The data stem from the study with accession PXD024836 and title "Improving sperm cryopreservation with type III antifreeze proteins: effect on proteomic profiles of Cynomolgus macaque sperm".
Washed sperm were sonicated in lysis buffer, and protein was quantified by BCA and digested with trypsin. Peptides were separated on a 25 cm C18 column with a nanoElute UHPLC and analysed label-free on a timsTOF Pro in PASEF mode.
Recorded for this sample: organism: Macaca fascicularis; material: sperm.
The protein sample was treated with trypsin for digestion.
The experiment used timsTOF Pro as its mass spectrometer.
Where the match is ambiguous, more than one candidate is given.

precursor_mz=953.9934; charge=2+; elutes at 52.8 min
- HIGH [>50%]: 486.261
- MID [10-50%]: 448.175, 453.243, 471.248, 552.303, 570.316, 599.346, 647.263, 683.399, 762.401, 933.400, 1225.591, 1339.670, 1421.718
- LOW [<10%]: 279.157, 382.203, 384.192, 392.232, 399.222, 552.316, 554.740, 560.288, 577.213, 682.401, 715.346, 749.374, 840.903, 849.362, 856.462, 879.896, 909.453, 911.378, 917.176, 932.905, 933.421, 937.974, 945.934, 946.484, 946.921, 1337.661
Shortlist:
1. GLQTAVLSNNFYLPNQK - 90%
Mods: none; Monoisotopic mass: 1905.9949 Da; Mass error: -11.9 ppm; Share of listed intensity explained: 52%; Cleavages seen: 6 of 16; Measured neutral mass: 1905.972 Da; Order taken from the database: G1-A5, S8-F11, P14-K17
Peak annotations: {"b4-H2O": 382.203, "b5-H2O": 453.243, "b5": 471.248, "y4": 486.261, "b6-H2O": 552.303, "b6": 570.316, "y5": 599.346, "b7": 683.399, "y6": 762.401, "y11": 1337.661, "b13": 1421.718}